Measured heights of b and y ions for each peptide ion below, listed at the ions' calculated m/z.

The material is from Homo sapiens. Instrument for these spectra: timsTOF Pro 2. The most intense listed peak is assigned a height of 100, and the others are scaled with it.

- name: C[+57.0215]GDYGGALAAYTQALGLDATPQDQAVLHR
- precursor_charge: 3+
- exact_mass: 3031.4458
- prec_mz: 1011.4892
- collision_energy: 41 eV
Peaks
333.0863, 9 "b3"
425.2619, 28 "y3"
553.1711, 39 "b5"
582.8096, 43 "y10^2"
618.3282, 78 "y11^2"
675.8417, 21 "y12^2"
681.2297, 28 "b7"
723.4260, 38 "y6"
760.8944, 80 "y14^2"
794.3138, 73 "b8"
817.4365, 79 "y15^2"
838.4530, 35 "y7"
865.3509, 34 "b9"
916.9843, 4 "y17^2"
936.3880, 4 "b10"
1049.0398, 100 "y19^2"
1063.5643, 38 "y9"
1084.5583, 59 "y20^2"
1099.4513, 47 "b11"
1120.0769, 40 "y21^2"
1164.6119, 18 "y10"
1200.4990, 40 "b12"
1235.6492, 24 "y11"
1240.6482, 36 "y24^2"
1269.1589, 35 "y25^2"
1350.6907, 42 "y26^2"
1682.7843, 45 "b17"

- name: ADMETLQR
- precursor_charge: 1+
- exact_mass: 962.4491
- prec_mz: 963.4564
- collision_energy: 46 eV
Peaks
416.2616, 65 "y3"
447.1544, 92 "b4"
517.3093, 57 "y4"
661.2861, 100 "b6"
777.3923, 49 "y6"

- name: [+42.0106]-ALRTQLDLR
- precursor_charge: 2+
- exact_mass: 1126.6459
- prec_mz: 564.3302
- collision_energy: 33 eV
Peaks
288.2030, 59 "y2"
403.2299, 52 "y3"
516.3140, 24 "y4"
644.3726, 28 "y5"
745.4203, 52 "y6"
901.5214, 34 "y7"
1014.6055, 100 "y8"

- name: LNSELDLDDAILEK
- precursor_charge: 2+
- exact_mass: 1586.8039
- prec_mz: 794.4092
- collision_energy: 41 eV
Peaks
315.1663, 29 "b3"
389.2395, 40 "y3"
573.3607, 64 "y5"
672.3199, 100 "b6"
803.4146, 56 "y7"
916.4986, 68 "y8"
1031.5255, 70 "y9"
1144.6096, 54 "y10"
1273.6522, 15 "y11"

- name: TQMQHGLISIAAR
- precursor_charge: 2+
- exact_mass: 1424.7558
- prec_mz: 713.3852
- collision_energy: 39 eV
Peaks
430.2773, 42 "y4"
517.3093, 41 "y5"
626.2715, 78 "b5"
630.3933, 9 "y6"
796.3770, 87 "b7"
800.4988, 40 "y8"
909.4611, 24 "b8"
937.5578, 100 "y9"
1065.6163, 41 "y10"